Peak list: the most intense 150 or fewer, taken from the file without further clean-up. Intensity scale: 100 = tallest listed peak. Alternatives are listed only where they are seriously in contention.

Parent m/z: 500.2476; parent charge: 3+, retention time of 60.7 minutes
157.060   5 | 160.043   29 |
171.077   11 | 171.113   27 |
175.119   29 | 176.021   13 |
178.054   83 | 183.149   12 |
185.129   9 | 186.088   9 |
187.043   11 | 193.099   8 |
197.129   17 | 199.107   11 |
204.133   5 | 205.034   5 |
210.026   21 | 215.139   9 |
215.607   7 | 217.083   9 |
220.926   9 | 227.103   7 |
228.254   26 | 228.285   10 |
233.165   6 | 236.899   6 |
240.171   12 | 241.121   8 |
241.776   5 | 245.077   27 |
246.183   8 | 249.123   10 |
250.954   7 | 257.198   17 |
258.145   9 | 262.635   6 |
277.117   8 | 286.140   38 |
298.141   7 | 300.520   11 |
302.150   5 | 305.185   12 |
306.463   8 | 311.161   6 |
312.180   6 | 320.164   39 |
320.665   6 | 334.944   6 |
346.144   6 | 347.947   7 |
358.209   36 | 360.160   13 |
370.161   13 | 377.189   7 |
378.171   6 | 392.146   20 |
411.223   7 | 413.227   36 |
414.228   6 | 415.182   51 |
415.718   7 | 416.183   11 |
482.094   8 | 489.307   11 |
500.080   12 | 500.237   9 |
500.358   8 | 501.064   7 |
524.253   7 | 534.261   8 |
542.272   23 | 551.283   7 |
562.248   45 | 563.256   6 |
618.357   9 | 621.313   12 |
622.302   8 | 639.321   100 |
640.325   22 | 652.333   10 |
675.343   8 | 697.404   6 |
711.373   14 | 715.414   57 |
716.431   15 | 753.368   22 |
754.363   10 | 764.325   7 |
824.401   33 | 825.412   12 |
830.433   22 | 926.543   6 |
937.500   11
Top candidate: (+57.02)-LDEFLANPETHR - 0.90
Modified residues: carbamidomethylation on the N-terminus
Precursor error: -0.2 ppm
Fragment assignments: b1 at 171.113; y1 at 175.119; internal LA at 185.129; internal AN at 186.088; internal PE-CO at 199.107; internal DE-CO at 217.083; internal PE at 227.103; internal DE at 245.077; internal EF-CO at 249.123; a2 at 258.145; y4-H2O^2 at 262.635; internal EF at 277.117; b2 at 286.140; y5-H2O^2 at 311.161; y2 at 312.180; y5^2 at 320.164; y5^2 isotope at 320.665; y6^2 at 377.189; internal DEF at 392.146; y3 at 413.227; y3 isotope at 414.228; b3 at 415.182; b3 isotope at 416.183; y4-H2O at 524.253; y9-NH3^2 at 534.261; y4 at 542.272; b4 at 562.248; b4 isotope at 563.256; y5-H2O at 621.313; y5-NH3 at 622.302; y5 at 639.321; y5 isotope at 640.325; b5 at 675.343; y6 at 753.368; y7 at 824.401; y7 isotope at 825.412; y8 at 937.500

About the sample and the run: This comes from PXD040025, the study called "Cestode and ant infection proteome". The sample material stems from Temnothorax nylanderi. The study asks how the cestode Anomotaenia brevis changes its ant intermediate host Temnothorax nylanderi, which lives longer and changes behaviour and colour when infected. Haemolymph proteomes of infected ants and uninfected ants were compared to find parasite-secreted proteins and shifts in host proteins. Protein cleavage by trypsin. Fragmentation by HCD; spectra measured on Q Exactive HF.